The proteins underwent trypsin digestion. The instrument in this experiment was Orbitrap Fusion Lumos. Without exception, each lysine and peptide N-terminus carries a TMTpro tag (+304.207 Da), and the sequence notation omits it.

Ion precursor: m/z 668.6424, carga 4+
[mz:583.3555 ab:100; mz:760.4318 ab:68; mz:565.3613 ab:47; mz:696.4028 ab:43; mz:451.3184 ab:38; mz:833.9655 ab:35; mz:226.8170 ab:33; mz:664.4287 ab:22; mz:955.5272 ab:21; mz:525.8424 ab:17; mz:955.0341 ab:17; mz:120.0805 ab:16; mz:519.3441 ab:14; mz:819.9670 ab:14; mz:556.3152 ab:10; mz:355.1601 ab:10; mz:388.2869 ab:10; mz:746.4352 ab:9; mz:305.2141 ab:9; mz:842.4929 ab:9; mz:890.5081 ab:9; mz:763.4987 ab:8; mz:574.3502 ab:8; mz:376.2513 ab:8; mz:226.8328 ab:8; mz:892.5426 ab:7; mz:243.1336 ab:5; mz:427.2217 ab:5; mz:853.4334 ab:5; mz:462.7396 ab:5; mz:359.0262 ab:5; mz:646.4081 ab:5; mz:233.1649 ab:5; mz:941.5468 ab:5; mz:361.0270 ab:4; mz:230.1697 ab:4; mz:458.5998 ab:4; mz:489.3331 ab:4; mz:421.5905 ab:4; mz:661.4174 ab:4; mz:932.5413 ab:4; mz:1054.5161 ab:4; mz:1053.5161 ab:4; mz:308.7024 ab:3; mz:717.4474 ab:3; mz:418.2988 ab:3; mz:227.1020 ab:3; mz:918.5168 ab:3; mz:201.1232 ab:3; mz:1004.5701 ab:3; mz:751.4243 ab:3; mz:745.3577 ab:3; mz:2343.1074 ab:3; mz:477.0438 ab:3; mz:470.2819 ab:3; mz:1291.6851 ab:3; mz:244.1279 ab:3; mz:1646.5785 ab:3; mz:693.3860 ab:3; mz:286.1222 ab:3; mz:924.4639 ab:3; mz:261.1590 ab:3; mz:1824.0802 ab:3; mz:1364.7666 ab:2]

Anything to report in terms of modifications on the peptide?
None to report.

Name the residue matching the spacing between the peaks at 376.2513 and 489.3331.
The peaks are 113.0818 apart, matching leucine or isoleucine (L/I) with residue mass 113.0841.

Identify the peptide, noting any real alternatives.
#1 AIEKDPEQFIEVVNK [0.99]

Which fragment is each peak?
mz,ion
451.3184,y1
565.3613,y2
664.4287,y3
763.4987,y4
892.5426,y5
376.2513,b1
489.3331,b2
525.8424,b4^2+
583.3555,b5^2+
696.4028,b7^2+
760.4318,b8^2+
833.9655,b9^2+
890.5081,b10^2+
955.0341,b11^2+
1004.5701,b12^2+
574.3502,b5-H2O^2+
751.4243,b8-H2O^2+
227.1020,int(PE)
233.1649,int(FI-CO)
243.1336,int(IE)
261.1590,int(FI)
355.1601,int(PEQ)
120.0805,F immonium
305.2141,tag ion
955.5272,b11^2+ 13C

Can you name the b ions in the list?
b1, b2, b4, b5, b7, b8, b9, b10, b11 and b12.

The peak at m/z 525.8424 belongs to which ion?
m/z 525.8424 = b4^2+; the first 4 residues (AIEK), charge 2+.

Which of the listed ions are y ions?
y1, y2, y3, y4 and y5.

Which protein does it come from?
Disulfide interchange protein (Bd0789, Q6MPQ8), residues 40 to 54.